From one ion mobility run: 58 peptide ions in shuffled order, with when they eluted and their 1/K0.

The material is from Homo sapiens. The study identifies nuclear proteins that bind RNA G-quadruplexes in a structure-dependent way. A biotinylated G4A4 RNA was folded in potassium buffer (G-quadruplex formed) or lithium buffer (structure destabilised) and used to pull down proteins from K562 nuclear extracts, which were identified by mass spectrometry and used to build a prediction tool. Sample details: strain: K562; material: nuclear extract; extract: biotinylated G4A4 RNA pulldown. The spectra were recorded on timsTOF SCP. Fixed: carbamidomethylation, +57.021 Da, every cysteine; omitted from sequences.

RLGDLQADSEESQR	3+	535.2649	14.4	0.779
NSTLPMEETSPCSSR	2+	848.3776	18.2	1.060
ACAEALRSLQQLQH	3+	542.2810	22.6	0.787
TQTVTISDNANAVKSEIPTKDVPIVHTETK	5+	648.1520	23.7	0.905
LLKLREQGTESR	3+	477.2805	11.6	0.770
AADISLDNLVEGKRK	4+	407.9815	22.6	0.708
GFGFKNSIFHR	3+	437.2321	23.0	0.725
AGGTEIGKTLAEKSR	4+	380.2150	13.0	0.757
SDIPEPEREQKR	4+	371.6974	9.5	0.691
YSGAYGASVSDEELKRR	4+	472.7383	15.8	0.778
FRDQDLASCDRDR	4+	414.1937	12.2	0.740
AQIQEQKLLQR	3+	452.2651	16.4	0.722
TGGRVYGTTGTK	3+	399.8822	7.0	0.703
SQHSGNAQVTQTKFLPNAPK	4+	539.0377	16.1	0.840
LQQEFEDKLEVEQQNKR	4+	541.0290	18.1	0.811
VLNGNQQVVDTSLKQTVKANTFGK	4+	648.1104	22.4	0.910
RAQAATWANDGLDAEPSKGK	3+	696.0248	16.3	0.951
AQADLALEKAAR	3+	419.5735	15.3	0.783
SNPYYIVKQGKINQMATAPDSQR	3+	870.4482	20.7	1.041
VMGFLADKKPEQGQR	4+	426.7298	16.3	0.773
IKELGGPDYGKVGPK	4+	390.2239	14.5	0.749
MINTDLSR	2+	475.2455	16.4	0.818
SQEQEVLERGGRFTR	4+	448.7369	17.0	0.746
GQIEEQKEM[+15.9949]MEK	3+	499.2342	10.2	0.739
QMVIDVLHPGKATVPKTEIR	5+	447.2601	22.6	0.808
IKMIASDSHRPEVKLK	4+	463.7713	13.7	0.781
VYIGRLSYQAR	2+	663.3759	19.3	0.995
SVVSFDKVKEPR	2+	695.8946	15.9	0.981
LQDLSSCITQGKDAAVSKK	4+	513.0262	18.3	0.792
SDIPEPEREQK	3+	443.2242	11.3	0.736
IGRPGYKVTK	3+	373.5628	8.7	0.723
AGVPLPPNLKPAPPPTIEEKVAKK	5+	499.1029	21.7	0.826
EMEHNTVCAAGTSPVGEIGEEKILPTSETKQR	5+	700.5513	22.1	0.977
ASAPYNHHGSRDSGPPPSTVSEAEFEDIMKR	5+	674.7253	23.3	0.961
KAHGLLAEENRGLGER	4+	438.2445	13.0	0.774
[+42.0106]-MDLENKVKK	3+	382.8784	16.5	0.664
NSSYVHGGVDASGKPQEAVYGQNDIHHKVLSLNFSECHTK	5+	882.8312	20.5	1.047
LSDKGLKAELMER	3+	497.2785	19.1	0.821
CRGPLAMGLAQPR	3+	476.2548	20.4	0.810
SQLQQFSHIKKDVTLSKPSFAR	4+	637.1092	20.9	0.903
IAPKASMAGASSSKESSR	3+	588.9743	8.0	0.908
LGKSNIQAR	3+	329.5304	7.5	0.674
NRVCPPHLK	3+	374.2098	9.6	0.711
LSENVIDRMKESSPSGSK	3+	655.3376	18.1	0.885
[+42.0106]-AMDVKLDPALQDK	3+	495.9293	12.9	0.746
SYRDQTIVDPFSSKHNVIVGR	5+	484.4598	22.7	0.833
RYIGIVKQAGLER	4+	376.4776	16.5	0.739
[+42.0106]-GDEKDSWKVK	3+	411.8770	14.0	0.712
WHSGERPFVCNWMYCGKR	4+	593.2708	23.8	0.860
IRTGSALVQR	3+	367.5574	11.4	0.695
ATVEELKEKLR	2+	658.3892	17.4	0.965
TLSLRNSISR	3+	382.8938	16.4	0.707
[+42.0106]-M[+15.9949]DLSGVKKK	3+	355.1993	8.9	0.659
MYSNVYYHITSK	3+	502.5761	20.4	0.783
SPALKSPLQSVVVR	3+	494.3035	23.1	0.819
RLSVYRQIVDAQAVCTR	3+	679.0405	21.7	0.925
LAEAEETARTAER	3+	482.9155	11.0	0.801
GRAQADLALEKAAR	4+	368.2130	13.3	0.746